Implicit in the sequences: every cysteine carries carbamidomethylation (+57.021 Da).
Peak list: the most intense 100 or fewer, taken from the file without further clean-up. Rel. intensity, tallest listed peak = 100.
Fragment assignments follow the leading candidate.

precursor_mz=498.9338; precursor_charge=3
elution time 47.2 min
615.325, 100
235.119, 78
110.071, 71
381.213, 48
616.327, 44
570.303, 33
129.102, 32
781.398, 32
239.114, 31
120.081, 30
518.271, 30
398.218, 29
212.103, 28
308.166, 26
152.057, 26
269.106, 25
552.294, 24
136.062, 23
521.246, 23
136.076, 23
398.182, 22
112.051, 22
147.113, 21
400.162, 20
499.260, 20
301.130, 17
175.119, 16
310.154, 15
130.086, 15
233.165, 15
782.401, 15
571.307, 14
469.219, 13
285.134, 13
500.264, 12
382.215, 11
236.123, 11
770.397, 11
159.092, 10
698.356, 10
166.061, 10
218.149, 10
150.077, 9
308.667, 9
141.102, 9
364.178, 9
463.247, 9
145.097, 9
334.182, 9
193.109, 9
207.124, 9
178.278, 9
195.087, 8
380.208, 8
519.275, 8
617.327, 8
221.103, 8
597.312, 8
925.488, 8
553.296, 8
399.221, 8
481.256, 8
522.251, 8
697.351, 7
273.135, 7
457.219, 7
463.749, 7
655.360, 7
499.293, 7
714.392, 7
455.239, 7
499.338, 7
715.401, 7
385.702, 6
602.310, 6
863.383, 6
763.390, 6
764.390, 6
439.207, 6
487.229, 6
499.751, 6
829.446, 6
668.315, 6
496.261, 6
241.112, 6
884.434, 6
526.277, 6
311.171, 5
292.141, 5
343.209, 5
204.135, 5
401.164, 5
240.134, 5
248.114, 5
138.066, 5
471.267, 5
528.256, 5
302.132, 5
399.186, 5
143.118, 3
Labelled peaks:
147.113 y1
218.149 y2
381.213 y3
518.271 y4
615.325 y5
308.166 y5^2
714.392 y6
925.488 y8
463.247 y8^2
398.218 b3
570.303 b5
334.182 b6^2
781.398 b7
129.102 y1-18
130.086 y1-17
500.264 y4-18
380.208 b3-18
481.256 b4-18
552.294 b5-18
763.390 b7-18
233.165 a2
207.124 int(PH-28)
212.103 int(PN)
221.103 int(HT-18)
235.119 int(PH)
239.114 int(HT)
273.135 int(HY-28)
285.134 int(FH)
301.130 int(HY)
311.171 int(PNV)
398.182 int(PHY)
457.219 int(FHTA)
469.219 int(PHYA)
110.071 imm. H
120.081 imm. F
136.076 imm. Y
236.123 int(PH) 13C
302.132 int(HY) 13C
308.667 y5^2 13C
382.215 y3 13C
399.186 int(PHY) 13C
399.221 b3 13C
463.749 y8^2 13C
519.275 y4 13C
553.296 b5-18 13C
571.307 b5 13C
616.327 y5 13C
617.327 y5 13C2
764.390 b7-18 13C
782.401 b7 13C
Sequences that fit:
- LFHTAPNVPHYAK [firm, 99%]
Error: +1.1 ppm; Intensity explained: 68%; Cleavages seen: 9 of 12; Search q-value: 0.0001; Observed mass: 1493.780 Da

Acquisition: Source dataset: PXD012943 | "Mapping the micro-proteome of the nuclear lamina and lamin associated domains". The origin of the sample is Mus musculus. Nuclei isolated, lysed in urea, trypsin digested, biotinylated peptides enriched with anti-biotin antibody (BioSITe), C18 desalted; nanoLC-MS/MS on Orbitrap Fusion Lumos, 95 min gradient, HCD. Digest: trypsin. Acquired with HCD fragmentation.